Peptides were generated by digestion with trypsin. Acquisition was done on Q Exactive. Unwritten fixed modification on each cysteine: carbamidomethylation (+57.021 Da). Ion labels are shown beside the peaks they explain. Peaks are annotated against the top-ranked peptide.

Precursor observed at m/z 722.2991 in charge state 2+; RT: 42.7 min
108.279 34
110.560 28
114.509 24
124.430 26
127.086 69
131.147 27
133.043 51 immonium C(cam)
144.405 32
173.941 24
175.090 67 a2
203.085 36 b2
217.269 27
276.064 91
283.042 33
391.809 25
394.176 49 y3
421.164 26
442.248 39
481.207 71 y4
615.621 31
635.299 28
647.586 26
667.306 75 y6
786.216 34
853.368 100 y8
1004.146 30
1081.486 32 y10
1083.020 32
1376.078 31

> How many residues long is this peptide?
It contains 13 residues.

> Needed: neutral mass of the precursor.
It comes to 1442.584 Da, via (m/z − 1.00728) × 2.

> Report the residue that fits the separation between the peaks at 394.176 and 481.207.
They sit 87.031 apart, and that matches serine (S) (residue mass 87.032).

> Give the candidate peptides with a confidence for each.
#1 AMCDLGESVSCSK: secure, 99%

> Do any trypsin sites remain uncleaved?
No site was missed.

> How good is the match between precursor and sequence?
Calc. m/z 722.2993, error -0.2 ppm.